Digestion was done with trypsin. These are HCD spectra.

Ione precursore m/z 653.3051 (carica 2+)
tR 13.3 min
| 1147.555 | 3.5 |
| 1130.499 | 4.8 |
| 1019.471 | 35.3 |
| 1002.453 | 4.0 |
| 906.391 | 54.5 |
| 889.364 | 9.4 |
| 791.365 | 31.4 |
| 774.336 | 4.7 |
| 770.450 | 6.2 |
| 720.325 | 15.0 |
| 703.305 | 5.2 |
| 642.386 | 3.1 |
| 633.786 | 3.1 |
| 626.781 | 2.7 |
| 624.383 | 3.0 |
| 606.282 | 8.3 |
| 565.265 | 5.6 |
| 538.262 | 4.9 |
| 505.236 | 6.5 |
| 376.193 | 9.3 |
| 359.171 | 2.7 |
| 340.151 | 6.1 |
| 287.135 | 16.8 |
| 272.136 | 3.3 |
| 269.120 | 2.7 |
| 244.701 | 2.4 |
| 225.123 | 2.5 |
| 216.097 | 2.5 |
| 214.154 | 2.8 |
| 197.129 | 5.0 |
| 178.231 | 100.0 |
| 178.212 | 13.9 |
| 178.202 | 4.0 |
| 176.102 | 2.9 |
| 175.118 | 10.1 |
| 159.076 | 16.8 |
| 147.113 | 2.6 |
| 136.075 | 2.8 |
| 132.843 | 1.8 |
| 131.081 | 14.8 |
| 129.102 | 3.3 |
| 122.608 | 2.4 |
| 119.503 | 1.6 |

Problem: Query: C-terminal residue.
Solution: It is arginine (R).

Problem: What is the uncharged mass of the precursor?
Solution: 1304.596 Da, from (m/z − 1.00728) × 2.

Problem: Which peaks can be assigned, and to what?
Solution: y8+ = 906.39 | y9+ = 1019.47 | y7+ = 791.37 | b2+ = 159.08 | b3+ = 287.14 | y6+ = 720.33 | a2+ = 131.08 | y1+ = 175.12 | y8-NH3+ = 889.36 | y3+ = 376.19 | y5+ = 606.28 | y4+ = 505.24 | y10-H2O++ = 565.27 | y6-NH3+ = 703.31 | y10-NH3+ = 1130.50 | y7-NH3+ = 774.34 | y9-NH3+ = 1002.45 | y2-NH3+ = 272.14 | y3-NH3+ = 359.17 | b3-H2O+ = 269.12 | int NT = 216.10

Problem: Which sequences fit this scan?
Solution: SAQLDANTESNR (0.99)

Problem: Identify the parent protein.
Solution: Protein OBERON 4 (OBE4, Q84TI3), residues 254 to 265 (not unique: other genes encoding it, 2).